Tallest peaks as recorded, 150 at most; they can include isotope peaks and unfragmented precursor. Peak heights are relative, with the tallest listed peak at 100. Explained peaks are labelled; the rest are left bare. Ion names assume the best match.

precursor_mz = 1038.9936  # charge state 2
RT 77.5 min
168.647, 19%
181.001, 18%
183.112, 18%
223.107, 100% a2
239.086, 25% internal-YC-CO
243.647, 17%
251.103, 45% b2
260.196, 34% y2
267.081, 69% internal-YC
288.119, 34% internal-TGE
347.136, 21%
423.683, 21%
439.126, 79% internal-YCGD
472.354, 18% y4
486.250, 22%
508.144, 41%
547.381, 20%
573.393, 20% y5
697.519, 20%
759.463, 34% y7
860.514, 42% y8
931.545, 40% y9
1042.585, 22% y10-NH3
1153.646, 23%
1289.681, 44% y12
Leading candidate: SYYCGDVTEQATGETVLLK
Conf.: high, 90%
Alternatives: none close
Modified residues: none | Molecular formula: C90H141N21O33S | Precursor mass error: +0.2 ppm | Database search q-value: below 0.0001 | From protein: Aspartate--tRNA(Asp/Asn) ligase (aspS, A0A0B6A969) | Protein positions: 5-23 | Taxon: Priestia megaterium | Residues the ladder does not order: S1-Y2, Y3-V7, T8-Q10, G13-E14, V16-L17, L18-K19

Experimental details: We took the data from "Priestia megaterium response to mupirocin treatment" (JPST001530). The sample under study is from Priestia megaterium NBRC 15308 = ATCC 14581. Protein cleavage by trypsin. MS used: Q Exactive.